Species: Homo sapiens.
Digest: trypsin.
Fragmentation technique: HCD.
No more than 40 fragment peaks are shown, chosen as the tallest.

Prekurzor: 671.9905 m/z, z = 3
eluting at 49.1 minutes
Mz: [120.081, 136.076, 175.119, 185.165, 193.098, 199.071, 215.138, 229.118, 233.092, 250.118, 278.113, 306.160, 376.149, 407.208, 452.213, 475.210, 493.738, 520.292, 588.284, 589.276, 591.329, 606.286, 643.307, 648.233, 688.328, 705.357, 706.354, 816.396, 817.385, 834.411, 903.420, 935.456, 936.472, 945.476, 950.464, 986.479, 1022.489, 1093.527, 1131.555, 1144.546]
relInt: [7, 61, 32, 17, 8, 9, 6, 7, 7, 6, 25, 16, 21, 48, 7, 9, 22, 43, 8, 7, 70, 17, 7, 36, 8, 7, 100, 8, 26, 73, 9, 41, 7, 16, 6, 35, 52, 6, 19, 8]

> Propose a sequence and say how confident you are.
1) YNNTLVESASTQDALTMR [confident, 99%]

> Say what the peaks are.
706.354,y6
834.411,b7
591.329,y5
136.076,immonium Y
1022.489,y9
407.208,y3
520.292,y4
935.456,y8
175.119,y1
817.385,b7-NH3
278.113,b2
606.286,b5
306.160,y2
903.420,b8-H2O
688.328,b6-NH3
588.284,b5-H2O
816.396,b7-H2O
229.118,VE internal
705.357,b6
1093.527,y10
250.118,a2
215.138,TL internal

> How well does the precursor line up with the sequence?
Theory gives m/z 671.9897; the error is then +1.2 ppm.

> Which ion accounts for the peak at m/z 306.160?
That's y2 at m/z 306.160, in other words the last 2 residues (MR), charge 1+.

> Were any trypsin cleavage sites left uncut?
No missed sites.